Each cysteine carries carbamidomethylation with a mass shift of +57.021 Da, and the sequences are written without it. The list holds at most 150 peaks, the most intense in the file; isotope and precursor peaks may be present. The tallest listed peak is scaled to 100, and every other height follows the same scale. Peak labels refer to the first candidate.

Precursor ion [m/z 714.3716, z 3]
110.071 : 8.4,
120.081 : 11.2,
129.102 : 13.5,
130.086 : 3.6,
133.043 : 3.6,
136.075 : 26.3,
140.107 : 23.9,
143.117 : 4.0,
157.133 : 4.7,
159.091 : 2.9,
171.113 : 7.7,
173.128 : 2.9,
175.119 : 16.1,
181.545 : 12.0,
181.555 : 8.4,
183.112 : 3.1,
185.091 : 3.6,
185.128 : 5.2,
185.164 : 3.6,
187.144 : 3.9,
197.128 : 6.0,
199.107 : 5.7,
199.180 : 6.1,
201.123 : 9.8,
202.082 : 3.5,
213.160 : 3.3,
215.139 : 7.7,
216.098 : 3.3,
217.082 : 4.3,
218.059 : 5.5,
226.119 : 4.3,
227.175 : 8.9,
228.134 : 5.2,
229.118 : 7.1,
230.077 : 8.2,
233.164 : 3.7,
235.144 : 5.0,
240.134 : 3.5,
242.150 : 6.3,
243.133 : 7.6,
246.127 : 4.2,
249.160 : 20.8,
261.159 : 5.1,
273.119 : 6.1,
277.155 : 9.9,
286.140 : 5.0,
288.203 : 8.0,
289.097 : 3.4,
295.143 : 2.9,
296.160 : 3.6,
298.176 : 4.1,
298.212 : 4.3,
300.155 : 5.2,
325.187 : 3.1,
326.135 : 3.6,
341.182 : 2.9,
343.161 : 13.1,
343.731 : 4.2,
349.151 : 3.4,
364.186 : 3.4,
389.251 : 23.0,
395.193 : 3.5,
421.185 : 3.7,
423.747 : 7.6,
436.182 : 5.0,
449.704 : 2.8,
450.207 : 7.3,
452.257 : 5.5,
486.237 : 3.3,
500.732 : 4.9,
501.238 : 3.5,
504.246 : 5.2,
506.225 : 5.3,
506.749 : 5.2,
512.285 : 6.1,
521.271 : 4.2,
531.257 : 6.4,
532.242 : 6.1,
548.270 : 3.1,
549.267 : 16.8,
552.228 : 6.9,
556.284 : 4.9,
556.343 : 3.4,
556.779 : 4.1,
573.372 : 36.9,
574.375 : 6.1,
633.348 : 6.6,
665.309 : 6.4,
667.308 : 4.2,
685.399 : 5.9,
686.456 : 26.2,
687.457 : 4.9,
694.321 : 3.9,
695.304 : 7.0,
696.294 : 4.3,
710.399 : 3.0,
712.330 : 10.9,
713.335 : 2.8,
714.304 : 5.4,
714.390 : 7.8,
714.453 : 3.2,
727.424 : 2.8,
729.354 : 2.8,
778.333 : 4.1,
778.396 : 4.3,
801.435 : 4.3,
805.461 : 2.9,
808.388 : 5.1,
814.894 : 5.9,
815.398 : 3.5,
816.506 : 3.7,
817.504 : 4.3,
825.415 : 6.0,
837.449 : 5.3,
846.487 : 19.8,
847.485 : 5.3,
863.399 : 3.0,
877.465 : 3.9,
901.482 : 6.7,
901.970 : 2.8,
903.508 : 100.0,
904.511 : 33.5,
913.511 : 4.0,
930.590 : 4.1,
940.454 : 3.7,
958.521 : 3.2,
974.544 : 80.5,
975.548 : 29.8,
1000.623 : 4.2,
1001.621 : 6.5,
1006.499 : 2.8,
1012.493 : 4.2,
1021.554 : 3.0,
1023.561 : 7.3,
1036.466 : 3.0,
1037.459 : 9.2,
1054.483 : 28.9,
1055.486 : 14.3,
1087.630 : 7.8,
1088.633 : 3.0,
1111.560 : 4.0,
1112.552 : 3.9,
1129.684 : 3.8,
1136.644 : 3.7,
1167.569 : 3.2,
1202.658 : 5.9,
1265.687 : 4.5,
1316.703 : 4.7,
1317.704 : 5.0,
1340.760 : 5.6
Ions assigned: 133.043 Imm-C(cam), 136.075 Imm-Y, 157.133 internal LA-28, 175.119 y1, 185.128 internal LA, 187.144 internal TL-28, 197.128 internal TL-18, 201.123 internal DL-28, 202.082 internal SN, 215.139 internal TL, 218.059 internal GC, 228.134 internal LN, 229.118 internal DL, 230.077 internal ND, 242.150 internal LAG, 249.160 a2, 273.119 internal SNA, 277.155 b2, 288.203 y2, 289.097 internal AGC, 298.212 internal IK(prop), 300.155 internal DLA, 343.161 internal LND, 343.731 y5(2+), 349.151 internal NAY, 364.186 b3, 389.251 y3, 423.747 y6(2+), 436.182 internal YSNA, 452.257 y7(2+), 506.225 internal YLND, 521.271 a5, 531.257 b5-18, 532.242 b5-17, 549.267 b5, 556.343 y4-17, 573.372 y4, 574.375 y4 isotope, 686.456 y5, 687.457 y5 isotope, 694.321 b6-18, 695.304 b6-17, 712.330 b6, 713.335 b6 isotope, 808.388 b7-17, 825.415 b7, 846.487 y6, 847.485 y6 isotope, 903.508 y7, 904.511 y7 isotope, 974.544 y8, 975.548 y8 isotope, 1036.466 b9-18, 1037.459 b9-17, 1054.483 b9, 1055.486 b9 isotope, 1087.630 y9, 1088.633 y9 isotope, 1167.569 b10, 1202.658 y10, 1316.703 y11, 1317.704 y11 isotope
Match: LYSNAYLNDLAGCIK(prop)TLR [90%]
PTMs: propionylation on K15; Precursor mass error: -2.7 ppm; Intensity explained: 63%; Bond coverage: 15 of 17; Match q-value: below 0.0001

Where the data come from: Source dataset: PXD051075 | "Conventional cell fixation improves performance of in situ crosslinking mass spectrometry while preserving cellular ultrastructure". Organisms in this study: Escherichia coli and Homo sapiens. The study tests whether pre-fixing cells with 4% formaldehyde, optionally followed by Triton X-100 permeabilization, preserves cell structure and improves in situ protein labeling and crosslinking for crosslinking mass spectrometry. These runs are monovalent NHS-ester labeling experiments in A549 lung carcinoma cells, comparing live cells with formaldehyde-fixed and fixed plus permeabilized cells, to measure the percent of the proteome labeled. Experimental condition: strain: A549; material: cells; treatment: 4% formaldehyde fixation; dose: 1 mM labeling reagent; time: 30 min labeling; medium: Ham's F-12K with 10% FBS. For digestion, trypsin was used. For these measurements the instrument was Orbitrap Eclipse and fragmentation was done by HCD.